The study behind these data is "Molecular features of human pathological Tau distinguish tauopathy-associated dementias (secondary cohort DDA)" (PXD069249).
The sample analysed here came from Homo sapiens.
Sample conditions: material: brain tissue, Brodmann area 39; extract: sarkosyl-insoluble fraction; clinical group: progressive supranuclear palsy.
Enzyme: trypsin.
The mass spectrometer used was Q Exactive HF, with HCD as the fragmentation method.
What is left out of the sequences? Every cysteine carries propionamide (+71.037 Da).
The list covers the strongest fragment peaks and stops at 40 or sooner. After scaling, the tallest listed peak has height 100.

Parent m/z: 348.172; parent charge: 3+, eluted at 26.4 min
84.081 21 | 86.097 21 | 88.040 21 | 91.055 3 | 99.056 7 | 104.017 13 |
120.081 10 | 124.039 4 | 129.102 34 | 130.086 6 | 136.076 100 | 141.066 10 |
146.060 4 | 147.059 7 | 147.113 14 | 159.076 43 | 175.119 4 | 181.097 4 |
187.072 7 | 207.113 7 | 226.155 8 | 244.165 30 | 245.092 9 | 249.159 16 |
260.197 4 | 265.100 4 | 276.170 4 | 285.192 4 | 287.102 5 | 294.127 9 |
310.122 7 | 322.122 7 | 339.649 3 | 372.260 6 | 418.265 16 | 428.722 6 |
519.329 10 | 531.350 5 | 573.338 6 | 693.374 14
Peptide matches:
1. DAYCFKPK, 99%
Calculated monoisotopic mass: 1041.4954 Da | Explained intensity: 68% | Protein's organism: Homo sapiens | Measured neutral mass: 1041.494 Da | Cleavage: one end was not made by the enzyme | Stretches of unproven order: D1-A2
Assigned peaks:
84.081 21 [K-NH3 immonium] | 86.097 21 [unassigned] | 88.040 21 [a1+] | 91.055 3 [unassigned] | 99.056 7 [unassigned] | 104.017 13 [unassigned] |
120.081 10 [F immonium] | 124.039 4 [unassigned] | 129.102 34 [y1-H2O+] | 130.086 6 [y1-NH3+] | 136.076 100 [Y immonium] | 141.066 10 [unassigned] |
146.060 4 [unassigned] | 147.059 7 [unassigned] | 147.113 14 [y1+] | 159.076 43 [a2+] | 175.119 4 [unassigned] | 181.097 4 [unassigned] |
187.072 7 [b2+] | 207.113 7 [unassigned] | 226.155 8 [y2-H2O+] | 244.165 30 [y2+] | 245.092 9 [unassigned] | 249.159 16 [unassigned] |
260.197 4 [unassigned] | 265.100 4 [unassigned] | 276.170 4 [int FK] | 285.192 4 [unassigned] | 287.102 5 [unassigned] | 294.127 9 [int CF-CO] |
310.122 7 [unassigned] | 322.122 7 [int CF] | 339.649 3 [unassigned] | 372.260 6 [y3+] | 418.265 16 [unassigned] | 428.722 6 [y6++] |
519.329 10 [y4+] | 531.350 5 [unassigned] | 573.338 6 [unassigned] | 693.374 14 [y5+]